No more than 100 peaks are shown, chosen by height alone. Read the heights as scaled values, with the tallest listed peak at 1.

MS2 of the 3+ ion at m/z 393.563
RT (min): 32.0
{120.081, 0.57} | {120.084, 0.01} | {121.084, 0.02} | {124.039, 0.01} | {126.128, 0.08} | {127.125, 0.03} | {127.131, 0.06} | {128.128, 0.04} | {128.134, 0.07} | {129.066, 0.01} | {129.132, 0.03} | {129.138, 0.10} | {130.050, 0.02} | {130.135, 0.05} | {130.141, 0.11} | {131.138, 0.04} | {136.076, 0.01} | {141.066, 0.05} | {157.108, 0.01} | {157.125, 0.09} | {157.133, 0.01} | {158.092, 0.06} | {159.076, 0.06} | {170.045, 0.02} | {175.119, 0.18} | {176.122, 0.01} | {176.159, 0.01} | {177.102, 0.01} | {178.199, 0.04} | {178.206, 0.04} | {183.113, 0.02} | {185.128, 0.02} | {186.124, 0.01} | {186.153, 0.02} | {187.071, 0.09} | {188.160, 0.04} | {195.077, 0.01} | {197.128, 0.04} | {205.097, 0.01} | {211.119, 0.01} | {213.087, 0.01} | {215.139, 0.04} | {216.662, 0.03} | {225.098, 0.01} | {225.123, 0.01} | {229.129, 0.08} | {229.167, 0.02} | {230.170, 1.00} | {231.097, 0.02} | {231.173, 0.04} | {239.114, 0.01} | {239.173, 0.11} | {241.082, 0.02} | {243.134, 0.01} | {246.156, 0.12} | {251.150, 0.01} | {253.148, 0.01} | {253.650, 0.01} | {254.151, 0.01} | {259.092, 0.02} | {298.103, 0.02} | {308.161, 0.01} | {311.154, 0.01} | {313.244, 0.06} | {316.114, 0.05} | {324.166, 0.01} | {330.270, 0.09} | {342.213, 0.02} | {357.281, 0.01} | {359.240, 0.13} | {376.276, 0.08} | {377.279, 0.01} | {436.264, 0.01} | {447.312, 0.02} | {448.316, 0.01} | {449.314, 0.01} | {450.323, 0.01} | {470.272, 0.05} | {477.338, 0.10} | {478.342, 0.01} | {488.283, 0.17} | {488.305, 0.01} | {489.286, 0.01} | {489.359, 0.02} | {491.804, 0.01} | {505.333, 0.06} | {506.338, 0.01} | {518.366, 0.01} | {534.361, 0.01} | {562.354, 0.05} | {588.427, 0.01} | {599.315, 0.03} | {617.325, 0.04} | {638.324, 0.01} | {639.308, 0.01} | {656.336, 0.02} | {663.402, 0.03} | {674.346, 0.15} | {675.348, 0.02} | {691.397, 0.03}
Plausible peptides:
1. K[+229.1629]FGEEIAR, 85%
2. [+229.1629]-KFGEEIAR, 10%
Mods: a TMT 6/10/11-plex tag on K1
Chemical formula: C50[13C]4H88N13[15N]O15
Explained intensity: 80%
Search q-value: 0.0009
From protein: Programmed cell death 6-interacting protein (Pdcd6ip, Q9WU78)
Position in protein: 269-276
Organism: Mus musculus
Stretches of unproven order: K1-F2
Explained peaks (top candidate): 175.119 (y1+) | 246.156 (y2+) | 359.240 (y3+) | 488.283 (y4+) | 617.325 (y5+) | 674.346 (y6+) | 505.333 (b2+) | 562.354 (b3+) | 691.397 (b4+) | 157.108 (y1-H2O+) | 158.092 (y1-NH3+) | 229.129 (y2-NH3+) | 342.213 (y3-NH3+) | 470.272 (y4-H2O+) | 599.315 (y5-H2O+) | 656.336 (y6-H2O+) | 488.305 (b2-NH3+) | 330.270 (a1+) | 477.338 (a2+) | 534.361 (a3+) | 663.402 (a4+) | 157.133 (IA-CO internal) | 159.076 (GE-CO internal) | 177.102 (FG-CO internal) | 185.128 (IA internal) | 187.071 (GE internal) | 205.097 (FG internal) | 215.139 (EI-CO internal) | 225.123 (EI-H2O internal) | 231.097 (EE-CO internal) | 241.082 (EE-H2O internal) | 243.134 (EI internal) | 259.092 (EE internal) | 298.103 (GEE-H2O internal) | 316.114 (GEE internal) | 120.081 (F immonium) | 230.170 (tag ion) | 126.128 (tag reporter) | 127.125 (tag reporter) | 127.131 (tag reporter) | 128.128 (tag reporter) | 128.134 (tag reporter) | 129.132 (tag reporter) | 129.138 (tag reporter) | 130.135 (tag reporter) | 130.141 (tag reporter) | 131.138 (tag reporter) | 121.084 (F immonium isotope) | 176.122 (y1+ isotope) | 231.173 (tag ion isotope) | 478.342 (a2+ isotope) | 489.286 (y4+ isotope) | 506.338 (b2+ isotope) | 675.348 (y6+ isotope)

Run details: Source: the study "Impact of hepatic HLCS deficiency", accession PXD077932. Source organism: Mus musculus. Sample details: run type: fraction series; material: liver; genotype: Hlcs floxed; time: 24 h fasted; tmt mix: eGFP-injected control and iCre-injected Hlcs liver knockout; fraction: 19. The enzyme used for digestion was trypsin. These are HCD spectra acquired on Orbitrap Fusion Lumos.